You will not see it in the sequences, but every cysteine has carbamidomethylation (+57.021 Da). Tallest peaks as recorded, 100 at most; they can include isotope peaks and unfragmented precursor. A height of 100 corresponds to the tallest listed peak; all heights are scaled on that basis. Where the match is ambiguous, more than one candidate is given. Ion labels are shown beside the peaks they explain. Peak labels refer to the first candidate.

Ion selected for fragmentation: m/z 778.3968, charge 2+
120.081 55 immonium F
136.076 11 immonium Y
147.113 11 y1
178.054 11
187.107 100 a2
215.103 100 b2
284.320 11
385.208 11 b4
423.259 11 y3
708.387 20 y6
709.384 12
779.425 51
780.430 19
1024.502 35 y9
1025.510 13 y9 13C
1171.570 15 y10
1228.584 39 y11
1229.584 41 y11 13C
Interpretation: DVIGFNMAGLDYLK, near certain
Calculated mass: 1554.7752 Da | Error: +2.5 ppm | Bond coverage: 7 of 13 | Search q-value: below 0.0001 | Protein match: WD repeat-containing protein 3 (WDR3, Q9UNX4) | Order not shown by the fragments: D1-V2, N6-A8, G9-D11, Y12-L13

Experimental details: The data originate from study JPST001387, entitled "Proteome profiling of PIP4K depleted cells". Organism: Homo sapiens. The sample: strain: U2OS; material: cells. The digesting enzyme was trypsin. Recorded on Q Exactive.